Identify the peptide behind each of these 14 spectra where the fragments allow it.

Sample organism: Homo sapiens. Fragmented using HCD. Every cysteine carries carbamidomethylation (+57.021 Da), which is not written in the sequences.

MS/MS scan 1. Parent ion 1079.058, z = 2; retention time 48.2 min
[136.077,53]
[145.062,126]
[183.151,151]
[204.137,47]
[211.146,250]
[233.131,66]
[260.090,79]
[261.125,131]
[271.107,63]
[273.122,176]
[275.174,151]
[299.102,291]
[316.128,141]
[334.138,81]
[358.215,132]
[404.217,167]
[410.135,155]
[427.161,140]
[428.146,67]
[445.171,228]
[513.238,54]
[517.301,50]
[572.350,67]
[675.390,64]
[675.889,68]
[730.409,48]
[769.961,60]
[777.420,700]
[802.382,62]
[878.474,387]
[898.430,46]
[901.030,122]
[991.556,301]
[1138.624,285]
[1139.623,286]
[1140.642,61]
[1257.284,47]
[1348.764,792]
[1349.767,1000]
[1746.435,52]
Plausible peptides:
1. (ac)-PPKGDSGQPLFLTPYIEAGK 90%
Bonds covered: 9 of 19 | Order not fixed by the main ion series: P1-Q8, P9-L10, P14-Y15, G19-K20
Peak annotations:
  1349.767 y12 13C
  1348.764 y12
  777.420 y7
  878.474 y8
  991.556 y9
  1139.623 y10 13C
  1138.624 y10
  211.146 PL internal
  273.122 SGQ internal
  404.217 y4
  183.151 PL-CO internal
  275.174 y3
  358.215 PLF internal
  261.125 PY internal
  145.062 SG internal
  260.090 GDS internal
  572.350 PLFLT internal
  233.131 PY-CO internal
  136.077 immonium Y
  517.301 y5
  730.409 y13-NH3++
  204.137 y2

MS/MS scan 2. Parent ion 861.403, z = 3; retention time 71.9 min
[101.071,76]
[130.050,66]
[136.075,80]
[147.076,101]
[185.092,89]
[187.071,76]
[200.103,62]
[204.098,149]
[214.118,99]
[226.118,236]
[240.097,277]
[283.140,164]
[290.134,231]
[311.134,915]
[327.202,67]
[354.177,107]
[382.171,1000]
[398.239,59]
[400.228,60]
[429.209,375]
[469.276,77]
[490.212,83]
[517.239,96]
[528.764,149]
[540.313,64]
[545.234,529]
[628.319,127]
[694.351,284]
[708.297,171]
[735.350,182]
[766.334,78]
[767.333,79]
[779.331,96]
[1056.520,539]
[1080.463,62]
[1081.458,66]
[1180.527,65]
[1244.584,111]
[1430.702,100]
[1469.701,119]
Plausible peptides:
1. QQAAYYAQTSPQGMPQHPPAPQGQ selected as M+1 85%
2. Q(deam)QAAYYAQTSPQGMPQHPPAPQGQ 5%
Bonds covered: 7 of 23 | Order not fixed by the main ion series: Q1-S10, P11-Q12, G13-M14, P15-H17, P18-A20, P21-Q22
Peak annotations, assuming the first:
  382.171 b4-NH3
  311.134 b3-NH3
  1056.520 y10
  545.234 b5-NH3
  429.209 y4
  694.351 y7
  240.097 b2-NH3
  226.118 PQ internal
  735.350 y14++
  708.297 b6-NH3
  283.140 PQG internal
  204.098 y2
  528.764 y10++
  628.319 PQHPPA internal
  1469.701 y14
  1244.584 y12
  354.177 APQG internal
  147.076 y1
  779.331 b7-NH3
  185.092 SP internal
  136.075 immonium Y
  101.071 a1
  187.071 y2-NH3
  130.050 y1-NH3
  200.103 QA internal

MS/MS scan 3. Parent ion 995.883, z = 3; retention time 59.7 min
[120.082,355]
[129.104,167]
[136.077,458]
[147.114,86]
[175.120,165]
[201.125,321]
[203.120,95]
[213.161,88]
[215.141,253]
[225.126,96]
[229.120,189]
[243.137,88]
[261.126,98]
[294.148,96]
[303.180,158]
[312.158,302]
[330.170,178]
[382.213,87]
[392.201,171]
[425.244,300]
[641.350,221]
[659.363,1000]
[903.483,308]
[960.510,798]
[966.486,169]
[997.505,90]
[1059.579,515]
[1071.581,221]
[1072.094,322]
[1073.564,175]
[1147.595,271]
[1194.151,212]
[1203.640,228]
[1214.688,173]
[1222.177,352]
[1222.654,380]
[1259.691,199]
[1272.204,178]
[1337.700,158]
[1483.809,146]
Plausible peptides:
1. (ac)-TPYIEAGKIQKGRELSLVGPFPGLNMK 90%
Bonds covered: 7 of 26 | Order not fixed by the main ion series: T1-L15, S16-L17, P20-F21, P22-L24, N25-M26
Peak annotations:
  659.363 y6
  960.510 y9
  1059.579 y10
  136.077 immonium Y
  120.082 immonium F
  201.125 LS internal
  903.483 y8
  312.158 ELS-H2O internal
  215.141 IE-CO internal
  1259.691 y12
  330.170 ELS internal
  392.201 y3
  129.104 y1-H2O
  1483.809 y14-H2O
  261.126 y2-NH3
  225.126 IE-H2O internal
  213.161 LV internal
  243.137 IE internal
  382.213 PGLN internal
  147.114 y1

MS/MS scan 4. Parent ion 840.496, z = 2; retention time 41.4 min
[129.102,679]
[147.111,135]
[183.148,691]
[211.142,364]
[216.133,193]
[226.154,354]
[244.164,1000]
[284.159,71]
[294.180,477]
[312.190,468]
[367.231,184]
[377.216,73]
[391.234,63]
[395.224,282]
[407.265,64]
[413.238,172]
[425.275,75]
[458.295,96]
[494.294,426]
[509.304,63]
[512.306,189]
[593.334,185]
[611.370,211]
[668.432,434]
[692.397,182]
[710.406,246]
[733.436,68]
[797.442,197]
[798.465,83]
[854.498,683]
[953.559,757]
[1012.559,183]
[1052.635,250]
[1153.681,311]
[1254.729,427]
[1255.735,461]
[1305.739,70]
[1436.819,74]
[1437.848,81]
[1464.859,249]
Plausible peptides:
1. SKPITTVVGEPITIPK 99%
Bonds covered: 10 of 15 | Order not fixed by the main ion series: S1-K2, P3-I4, G9-E10, P11-I12, T13-I14
Peak annotations:
  244.164 y2
  953.559 y9
  183.148 PI-CO internal
  854.498 y8
  129.102 y1-H2O
  294.180 PIT-H2O internal
  312.190 PIT internal
  1255.735 y12 13C
  668.432 y6
  1254.729 y12
  211.142 PI internal
  226.154 y2-H2O
  1153.681 y11
  1052.635 y10
  1464.859 y14
  710.406 b7-NH3
  611.370 PITTVV internal
  216.133 b2
  512.306 PITTV internal
  1012.559 b10
  413.238 PITT internal
  147.111 y1
  458.295 y4
  425.275 PITI internal
  1436.819 b14
  1305.739 b13-H2O
  509.304 b5-H2O

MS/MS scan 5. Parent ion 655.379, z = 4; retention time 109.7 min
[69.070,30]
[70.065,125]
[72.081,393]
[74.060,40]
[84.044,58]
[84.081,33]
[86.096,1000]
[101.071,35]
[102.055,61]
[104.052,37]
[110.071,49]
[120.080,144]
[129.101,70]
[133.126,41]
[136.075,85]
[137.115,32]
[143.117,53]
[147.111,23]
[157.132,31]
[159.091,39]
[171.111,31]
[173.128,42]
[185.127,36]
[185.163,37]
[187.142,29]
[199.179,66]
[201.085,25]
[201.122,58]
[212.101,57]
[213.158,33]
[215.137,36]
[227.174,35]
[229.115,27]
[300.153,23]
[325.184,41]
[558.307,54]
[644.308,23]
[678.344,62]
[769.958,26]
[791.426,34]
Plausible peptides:
1. LLQPLNFVRFYLPLLIHQHEK 45%
2. KHTILADIVISAAGIPNLITADMIK 5%
More than one peptide fits the precursor and some of the fragments.
Peak annotations, assuming the first:
  86.096 immonium L/I
  72.081 immonium V
  120.080 immonium F
  70.065 immonium P
  136.075 immonium Y
  129.101 y1-H2O
  199.179 a2
  678.344 y5
  102.055 immonium E
  84.044 immonium E-H2O
  110.071 immonium H
  325.184 PLN internal
  74.060 y1++
  227.174 b2
  101.071 immonium Q
  791.426 y6
  84.081 immonium K-NH3
  147.111 y1

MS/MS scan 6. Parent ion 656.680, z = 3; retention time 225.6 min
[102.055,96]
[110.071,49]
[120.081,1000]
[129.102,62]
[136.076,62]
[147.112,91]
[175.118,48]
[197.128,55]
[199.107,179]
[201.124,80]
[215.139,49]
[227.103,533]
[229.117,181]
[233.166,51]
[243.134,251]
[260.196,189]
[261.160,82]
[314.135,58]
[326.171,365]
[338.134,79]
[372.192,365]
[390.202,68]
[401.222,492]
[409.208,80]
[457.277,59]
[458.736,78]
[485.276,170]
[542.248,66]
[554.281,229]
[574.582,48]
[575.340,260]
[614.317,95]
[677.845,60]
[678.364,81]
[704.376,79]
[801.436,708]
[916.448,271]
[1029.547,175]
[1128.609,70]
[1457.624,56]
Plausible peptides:
1. (pyro)-QLFLEPEVLDPESVELK 99%
Bonds covered: 11 of 16 | Order not fixed by the main ion series: Q1-F3, P6-E7, S13-E15
Peak annotations:
  120.081 immonium F
  801.436 y7
  227.103 EP internal
  401.222 y7++
  326.171 PEV internal
  372.192 b3
  575.340 y5
  243.134 LE internal
  554.281 PEVLD internal
  260.196 y2
  229.117 EV internal
  199.107 EP-CO internal
  1029.547 y9
  485.276 b4
  102.055 immonium E
  614.317 b5
  147.112 y1
  261.160 LF internal
  201.124 EV-CO internal
  704.376 y6
  458.736 y8++
  1128.609 y10
  390.202 FLE internal
  542.248 PESVE internal
  129.102 y1-H2O
  457.277 a4
  314.135 PES internal
  197.128 a2
  233.166 LF-CO internal
  215.139 LE-CO internal

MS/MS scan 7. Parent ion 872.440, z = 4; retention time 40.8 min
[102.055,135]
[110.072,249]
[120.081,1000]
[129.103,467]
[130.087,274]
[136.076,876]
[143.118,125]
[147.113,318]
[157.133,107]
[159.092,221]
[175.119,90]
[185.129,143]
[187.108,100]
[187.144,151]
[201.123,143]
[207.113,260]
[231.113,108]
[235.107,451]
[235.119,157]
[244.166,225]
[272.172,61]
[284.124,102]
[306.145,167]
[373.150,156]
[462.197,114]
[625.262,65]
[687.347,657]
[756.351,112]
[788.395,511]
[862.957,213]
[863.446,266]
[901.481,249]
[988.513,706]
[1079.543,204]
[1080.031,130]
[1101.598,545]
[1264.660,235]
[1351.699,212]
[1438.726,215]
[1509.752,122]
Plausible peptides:
1. AKAGVETTTPSKQSNN(deam)KYAASSYLSLTPEQWK 35%
2. AKAGVETTTPSKQSN(deam)NKYAASSYLSLTPEQWK 30%
3. AKAGVETTTPSKQ(deam)SNNKYAASSYLSLTPEQWK 20%
These differ only in where the modification sits.
Peak annotations, assuming the first:
  136.076 immonium Y
  988.513 y8
  687.347 y5
  1101.598 y9
  788.395 y6
  129.103 y1-H2O
  235.107 YA internal
  147.113 y1
  130.087 y1-NH3
  863.446 b17-H2O++
  207.113 YA-CO internal
  901.481 y7
  1264.660 y10
  159.092 immonium W
  1438.726 y12
  1351.699 y11
  306.145 YAA internal
  201.123 LS internal
  102.055 immonium E
  1509.752 y13

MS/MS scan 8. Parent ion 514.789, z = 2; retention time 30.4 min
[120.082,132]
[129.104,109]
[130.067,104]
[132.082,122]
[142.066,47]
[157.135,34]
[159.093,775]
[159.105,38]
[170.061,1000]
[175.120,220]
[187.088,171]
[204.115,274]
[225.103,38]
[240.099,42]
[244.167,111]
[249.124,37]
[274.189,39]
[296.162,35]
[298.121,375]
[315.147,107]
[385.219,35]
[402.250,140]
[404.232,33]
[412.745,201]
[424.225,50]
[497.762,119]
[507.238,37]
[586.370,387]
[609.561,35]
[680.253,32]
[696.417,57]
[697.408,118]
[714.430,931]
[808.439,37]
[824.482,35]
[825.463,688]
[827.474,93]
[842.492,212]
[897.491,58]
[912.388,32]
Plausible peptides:
1. WQQALQVR 99%
Bonds covered: 6 of 7 | Order not fixed by the main ion series: A4-L5
Peak annotations:
  714.430 y6
  159.093 immonium W
  825.463 y7-NH3
  586.370 y5
  298.121 b2-NH3
  175.120 y1
  842.492 y7
  402.250 y3
  697.408 y6-NH3
  315.147 b2
  274.189 y2
  385.219 y3-NH3

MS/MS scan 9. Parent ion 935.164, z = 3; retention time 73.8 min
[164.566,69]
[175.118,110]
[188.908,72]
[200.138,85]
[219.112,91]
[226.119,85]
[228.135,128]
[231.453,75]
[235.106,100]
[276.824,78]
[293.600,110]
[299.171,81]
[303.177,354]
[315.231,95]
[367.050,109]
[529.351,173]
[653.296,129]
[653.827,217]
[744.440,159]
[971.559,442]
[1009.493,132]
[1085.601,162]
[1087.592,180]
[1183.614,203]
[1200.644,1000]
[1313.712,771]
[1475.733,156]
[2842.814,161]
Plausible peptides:
1. AFSFEAQGGLANIAILN(deam)NNLNTLIQR 85%
2. AFSFEAQGGLANIAILNN(deam)NLNTLIQR 5%
These differ only in where the modification sits.
Bonds covered: 10 of 25 | Order not fixed by the main ion series: A1-F2, S3-A6, Q7-I15, N19-L20, N21-T22
Peak annotations, assuming the first:
  1200.644 y10
  1313.712 y11
  971.559 y8
  303.177 y2
  1183.614 y10-NH3
  529.351 y4
  1085.601 y9
  744.440 y6
  653.296 b6
  228.135 NI internal
  175.118 y1
  235.106 FS internal
  219.112 b2
  200.138 NI-CO internal
  299.171 LAN internal

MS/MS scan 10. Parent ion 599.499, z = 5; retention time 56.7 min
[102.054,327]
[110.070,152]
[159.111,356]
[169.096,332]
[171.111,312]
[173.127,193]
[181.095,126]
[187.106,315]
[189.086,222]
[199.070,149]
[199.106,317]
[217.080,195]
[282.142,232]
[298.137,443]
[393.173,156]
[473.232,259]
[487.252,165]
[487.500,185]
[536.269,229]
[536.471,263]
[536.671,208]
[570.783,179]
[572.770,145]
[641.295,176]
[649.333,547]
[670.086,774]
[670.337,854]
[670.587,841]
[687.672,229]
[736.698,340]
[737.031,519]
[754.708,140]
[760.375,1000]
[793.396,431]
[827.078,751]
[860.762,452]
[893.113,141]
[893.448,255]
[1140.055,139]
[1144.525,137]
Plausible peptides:
1. VSEPTTVAFDVRPGGVVHSFSHNVGPGDK selected as M+1 90%
Bonds covered: 12 of 28 | Order not fixed by the main ion series: V1-S2, V11-V17, S19-V24, G25-K29
Peak annotations:
  760.375 y22+++
  827.078 y24+++
  649.333 y19+++
  737.031 y21+++ 13C
  860.762 y25+++
  298.137 b3-H2O
  793.396 y23+++
  159.111 a2
  736.698 y21+++
  169.096 b2-H2O
  102.054 immonium E
  199.106 PT internal
  187.106 b2
  171.111 VA internal
  536.471 y26^5 13C
  473.232 y5
  893.448 y26+++ 13C
  687.672 y20+++
  536.269 y26^5
  189.086 SE-CO internal
  536.671 y26^5 13C2
  217.080 SE internal
  641.295 y12++
  110.070 immonium H
  199.070 SE-H2O internal
  572.770 y11++
  893.113 y26+++
  1140.055 y22++
  1144.525 y11
  181.095 PT-H2O internal

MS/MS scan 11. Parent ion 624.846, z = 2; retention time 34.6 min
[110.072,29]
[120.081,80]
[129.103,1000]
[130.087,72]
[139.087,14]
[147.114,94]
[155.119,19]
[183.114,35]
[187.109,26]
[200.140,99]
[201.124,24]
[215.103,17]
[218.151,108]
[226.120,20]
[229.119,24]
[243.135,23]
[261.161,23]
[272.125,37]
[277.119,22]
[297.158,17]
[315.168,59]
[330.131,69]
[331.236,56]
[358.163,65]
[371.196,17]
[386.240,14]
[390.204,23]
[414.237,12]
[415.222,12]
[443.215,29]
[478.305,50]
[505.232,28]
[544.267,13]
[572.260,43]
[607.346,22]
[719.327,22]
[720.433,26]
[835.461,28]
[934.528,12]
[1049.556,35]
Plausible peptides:
1. AKDVDLEFLAK 99%
Bonds covered: 9 of 10 | Order not fixed by the main ion series: A1-K2
Peak annotations:
  129.103 y1-H2O
  218.151 y2
  200.140 b2
  147.114 y1
  120.081 immonium F
  130.087 y1-NH3
  330.131 DVD internal
  358.163 DLE internal
  315.168 b3
  331.236 y3
  478.305 y4
  1049.556 y9
  183.114 b2-NH3
  443.215 DVDL internal
  835.461 y7
  505.232 DLEF internal
  720.433 y6
  201.124 y2-NH3
  390.204 LEF internal
  607.346 y5
  297.158 b3-H2O
  386.240 a4
  934.528 y8
  414.237 b4

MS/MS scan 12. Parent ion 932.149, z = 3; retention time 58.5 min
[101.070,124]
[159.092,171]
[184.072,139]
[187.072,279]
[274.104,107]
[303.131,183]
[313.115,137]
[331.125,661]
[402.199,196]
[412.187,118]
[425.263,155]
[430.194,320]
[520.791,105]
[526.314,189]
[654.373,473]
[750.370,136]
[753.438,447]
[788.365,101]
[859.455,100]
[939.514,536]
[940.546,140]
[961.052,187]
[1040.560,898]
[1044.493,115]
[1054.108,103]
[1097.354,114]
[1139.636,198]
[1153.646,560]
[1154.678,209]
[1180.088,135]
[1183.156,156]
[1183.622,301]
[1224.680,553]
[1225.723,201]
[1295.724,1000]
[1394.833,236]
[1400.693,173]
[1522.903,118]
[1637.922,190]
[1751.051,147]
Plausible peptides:
1. GSGEVSGNWGLLDQVAALTWVQTHIR 99%
Bonds covered: 13 of 25 | Order not fixed by the main ion series: G1-E4, S6-W9, G10-L11, L12-V15, H24-R26
Peak annotations:
  1295.724 y11
  1040.560 y8
  331.125 b4
  1153.646 y9
  1224.680 y10
  939.514 y7
  654.373 y5
  753.438 y6
  430.194 b5
  187.072 GE internal
  402.199 a5
  526.314 y4
  961.052 y17++
  303.131 a4
  159.092 immonium W
  425.263 y3
  184.072 b3-H2O
  313.115 b4-H2O
  101.070 immonium Q
  412.187 b5-H2O
  1044.493 b11
  274.104 SGE internal
  520.791 y8++

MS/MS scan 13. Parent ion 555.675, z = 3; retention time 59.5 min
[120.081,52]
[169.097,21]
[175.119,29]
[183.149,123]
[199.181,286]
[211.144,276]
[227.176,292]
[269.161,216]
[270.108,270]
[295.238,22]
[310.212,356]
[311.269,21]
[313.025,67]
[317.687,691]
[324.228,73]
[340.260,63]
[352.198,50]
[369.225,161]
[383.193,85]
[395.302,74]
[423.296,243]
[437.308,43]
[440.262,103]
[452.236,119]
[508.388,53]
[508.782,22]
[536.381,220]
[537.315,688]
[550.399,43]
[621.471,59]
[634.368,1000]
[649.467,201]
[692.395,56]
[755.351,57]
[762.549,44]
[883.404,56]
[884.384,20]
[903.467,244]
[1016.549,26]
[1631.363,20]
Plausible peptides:
1. LLLPLVLPGDPPAPPR 99%
Bonds covered: 10 of 15 | Order not fixed by the main ion series: P4-L5, P8-D10
Peak annotations:
  634.368 y6
  317.687 y6++
  537.315 y5
  310.212 PLV internal
  227.176 b2
  199.181 a2
  211.144 LP internal
  270.108 PGD internal
  903.467 y9
  423.296 LPLV internal
  269.161 y5++
  649.467 b6
  369.225 y3
  183.149 LP-CO internal
  452.236 y9++
  440.262 y4
  383.193 LPGD internal
  324.228 LLP internal
  340.260 b3
  621.471 a6
  352.198 y3-NH3
  762.549 b7
  550.399 b5
  175.119 y1
  1016.549 y10
  508.782 y10++
  169.097 PA internal

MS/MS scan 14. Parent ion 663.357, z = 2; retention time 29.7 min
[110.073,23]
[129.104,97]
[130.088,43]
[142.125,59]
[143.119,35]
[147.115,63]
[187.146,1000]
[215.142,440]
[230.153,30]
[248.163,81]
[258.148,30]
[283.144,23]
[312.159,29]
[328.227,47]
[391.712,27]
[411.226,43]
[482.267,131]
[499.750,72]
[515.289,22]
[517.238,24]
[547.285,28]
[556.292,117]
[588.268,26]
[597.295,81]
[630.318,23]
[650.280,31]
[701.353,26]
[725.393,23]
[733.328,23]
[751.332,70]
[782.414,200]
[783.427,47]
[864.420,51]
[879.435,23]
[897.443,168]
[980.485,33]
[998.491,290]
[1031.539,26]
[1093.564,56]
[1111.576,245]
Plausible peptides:
1. TILTDGKDAYTK 99%
Bonds covered: 10 of 11 | Order not fixed by the main ion series: T1-I2
Peak annotations:
  187.146 a2
  215.142 b2
  998.491 y9
  1111.576 y10
  782.414 y7
  897.443 y8
  482.267 y4
  556.292 y10++
  129.104 y1-H2O
  248.163 y2
  597.295 y5
  499.750 y9++
  147.115 y1
  1093.564 y10-H2O
  328.227 b3
  130.088 y1-NH3
  411.226 y3
  980.485 y9-H2O
  230.153 y2-H2O
  547.285 y10-H2O++
  391.712 y7++
  879.435 y8-H2O
  725.393 y6